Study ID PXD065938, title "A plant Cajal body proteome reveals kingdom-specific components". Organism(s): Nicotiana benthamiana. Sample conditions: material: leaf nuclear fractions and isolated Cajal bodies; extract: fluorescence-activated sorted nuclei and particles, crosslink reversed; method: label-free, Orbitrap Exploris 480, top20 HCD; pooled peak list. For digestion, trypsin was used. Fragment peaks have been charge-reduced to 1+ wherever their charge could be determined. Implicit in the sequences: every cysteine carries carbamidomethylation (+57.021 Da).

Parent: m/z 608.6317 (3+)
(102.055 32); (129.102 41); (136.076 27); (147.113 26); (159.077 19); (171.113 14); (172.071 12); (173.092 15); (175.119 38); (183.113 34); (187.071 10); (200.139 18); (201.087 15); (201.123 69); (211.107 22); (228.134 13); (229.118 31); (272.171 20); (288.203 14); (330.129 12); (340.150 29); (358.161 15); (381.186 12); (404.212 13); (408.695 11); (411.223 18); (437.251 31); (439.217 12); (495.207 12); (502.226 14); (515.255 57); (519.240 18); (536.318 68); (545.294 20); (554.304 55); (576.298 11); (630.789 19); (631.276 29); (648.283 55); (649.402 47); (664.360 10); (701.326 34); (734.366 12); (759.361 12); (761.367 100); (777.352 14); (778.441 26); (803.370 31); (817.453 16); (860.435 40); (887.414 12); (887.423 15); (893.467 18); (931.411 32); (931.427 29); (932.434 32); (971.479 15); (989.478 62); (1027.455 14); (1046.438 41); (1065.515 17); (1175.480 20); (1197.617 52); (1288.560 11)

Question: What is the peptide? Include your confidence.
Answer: TERDEKGDDELVVYR, 99%

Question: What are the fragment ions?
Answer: y4 (536.318); y5 (649.402); b9 (1046.438); y1 (175.119); b8 (931.411); Imm-E (102.055); y3 (437.251); int(DEL-H2O) (340.150); Imm-Y (136.076); y6 (778.441); b10 (1175.480); y7 (893.467); y9 (1065.515); int(DEL) (358.161); b4 (502.226); b6 (759.361); b11 (1288.560); b7 2+ (408.695)

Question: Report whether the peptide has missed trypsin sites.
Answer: The number of missed sites is 2: after R3 and K6.

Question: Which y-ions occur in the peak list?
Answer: y1, y3, y4, y5, y6, y7 and y9.

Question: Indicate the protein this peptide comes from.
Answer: KH domain-containing protein At4g18375 (LOC104232538, A0A1U7X319, Nicotiana sylvestris), residues 22 to 36 (other genes whose proteins hold it: 1).

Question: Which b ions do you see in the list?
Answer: b4, b6, b7, b8, b9, b10 and b11.